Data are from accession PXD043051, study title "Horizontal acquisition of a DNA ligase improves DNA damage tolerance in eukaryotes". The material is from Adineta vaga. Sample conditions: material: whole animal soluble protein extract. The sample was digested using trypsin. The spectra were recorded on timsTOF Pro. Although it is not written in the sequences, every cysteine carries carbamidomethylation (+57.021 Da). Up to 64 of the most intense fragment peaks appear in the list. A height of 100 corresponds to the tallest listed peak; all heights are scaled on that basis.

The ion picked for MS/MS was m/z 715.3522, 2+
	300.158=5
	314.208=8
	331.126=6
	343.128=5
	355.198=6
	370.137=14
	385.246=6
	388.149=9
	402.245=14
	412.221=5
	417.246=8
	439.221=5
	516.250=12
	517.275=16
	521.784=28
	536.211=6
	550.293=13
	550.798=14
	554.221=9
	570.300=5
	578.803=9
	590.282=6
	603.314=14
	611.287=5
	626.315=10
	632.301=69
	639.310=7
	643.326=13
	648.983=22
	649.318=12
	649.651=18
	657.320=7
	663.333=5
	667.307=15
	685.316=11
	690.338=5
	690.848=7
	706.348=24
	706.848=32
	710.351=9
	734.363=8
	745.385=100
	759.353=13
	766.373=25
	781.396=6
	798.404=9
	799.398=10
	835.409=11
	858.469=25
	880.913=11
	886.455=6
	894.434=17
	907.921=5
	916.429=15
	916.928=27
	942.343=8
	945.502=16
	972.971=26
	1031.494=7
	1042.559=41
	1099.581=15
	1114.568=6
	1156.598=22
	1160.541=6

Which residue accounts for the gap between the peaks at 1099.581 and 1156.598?
The spacing of 57.017 matches glycine (G), whose residue mass is 57.021.

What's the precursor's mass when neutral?
The calculation (m/z − 1.00728) × 2 returns 1428.690 Da.

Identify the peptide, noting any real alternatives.
SGEGGPSLLDDVQR (almost certain)

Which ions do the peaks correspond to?
402.245 is y3; 517.275 is y4; 632.301 is y5; 745.385 is y6; 858.469 is y7; 945.502 is y8; 1042.559 is y9; 521.784 is y9 2+; 1099.581 is y10; 550.293 is y10 2+; 1156.598 is y11; 578.803 is y11 2+; 643.326 is y12 2+; 331.126 is b4; 388.149 is b5; 685.316 is b8; 798.404 is b9; 370.137 is b5-H2O; 554.221 is b7-H2O; 667.307 is b8-H2O; 657.320 is a8; 706.348 is precursor-H2O 2+; 706.848 is precursor-NH3 2+; 314.208 is SLL internal; 355.198 is GPSL internal; 550.798 is y10 2+ isotope

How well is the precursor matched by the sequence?
Taking 715.3495 as the calculated m/z, the error equals +3.7 ppm.

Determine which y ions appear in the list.
y3, y4, y5, y6, y7, y8, y9, y10, y11 and y12.

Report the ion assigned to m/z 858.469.
That's y7 at m/z 858.469, in other words the last 7 residues (LLDDVQR), charge 1+.

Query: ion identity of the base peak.
m/z 745.385 = y6; the last 6 residues (LDDVQR), charge 1+.